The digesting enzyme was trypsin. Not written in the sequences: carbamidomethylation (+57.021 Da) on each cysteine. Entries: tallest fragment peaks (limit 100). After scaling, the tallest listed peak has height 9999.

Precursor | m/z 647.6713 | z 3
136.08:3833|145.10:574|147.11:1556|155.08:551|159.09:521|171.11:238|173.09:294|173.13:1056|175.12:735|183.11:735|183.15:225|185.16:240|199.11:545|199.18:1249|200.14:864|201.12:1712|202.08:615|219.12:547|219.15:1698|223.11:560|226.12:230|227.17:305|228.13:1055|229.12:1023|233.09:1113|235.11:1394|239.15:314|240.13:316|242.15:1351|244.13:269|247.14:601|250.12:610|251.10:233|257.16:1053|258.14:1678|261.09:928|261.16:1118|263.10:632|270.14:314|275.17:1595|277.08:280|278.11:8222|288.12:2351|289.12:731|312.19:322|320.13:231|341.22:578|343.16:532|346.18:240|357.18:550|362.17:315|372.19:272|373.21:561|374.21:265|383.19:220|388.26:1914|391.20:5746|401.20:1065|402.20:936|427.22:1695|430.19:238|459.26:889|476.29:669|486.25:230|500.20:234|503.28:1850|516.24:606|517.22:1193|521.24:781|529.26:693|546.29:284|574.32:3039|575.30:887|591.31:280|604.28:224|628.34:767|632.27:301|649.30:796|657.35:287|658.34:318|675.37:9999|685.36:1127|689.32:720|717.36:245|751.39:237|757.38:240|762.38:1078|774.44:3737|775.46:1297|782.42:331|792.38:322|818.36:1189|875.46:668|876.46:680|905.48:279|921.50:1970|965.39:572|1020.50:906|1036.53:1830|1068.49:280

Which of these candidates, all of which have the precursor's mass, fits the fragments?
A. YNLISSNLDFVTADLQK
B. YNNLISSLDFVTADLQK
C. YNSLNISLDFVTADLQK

A fits best. Matches among the b and y ions: 15 for A, 13 for B and 13 for C.

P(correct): 0.99
Annotation: 136.08 imm(Y); 145.10 int TA-CO; 147.11 y(1); 155.08 int TA-H2O; 173.09 int TA; 173.13 int IS-CO; 183.11 int IS-H2O; 199.18 int LI-CO; 200.14 int NL-CO; 201.12 int IS; 202.08 int SN; 219.15 int FV-CO; 227.17 int LI; 228.13 int NL; 229.12 int LD; 235.11 int DF-CO; 242.15 int LQ; 247.14 int FV; 250.12 a(2); 257.16 y(2)-H2O; 258.14 y(2)-NH3; 261.09 b(2)-NH3; 263.10 int DF; 275.17 y(2); 278.11 b(2); 288.12 int TAD; 289.12 int SSN; 341.22 int NLI; 343.16 int NLD; 357.18 int DLQ; 362.17 int DFV; 388.26 y(3); 391.20 b(3); 401.20 int TADL; 402.20 int ISSN; 430.19 int SNLD; 486.25 y(4)-NH3; 503.28 y(4); 574.32 y(5); 591.31 b(5); 657.35 y(6)-H2O; 658.34 y(6)-NH3; 675.37 y(6); 774.44 y(7); 792.38 b(7); 905.48 b(8); 921.50 y(8); 1020.50 b(9); 1036.53 y(9)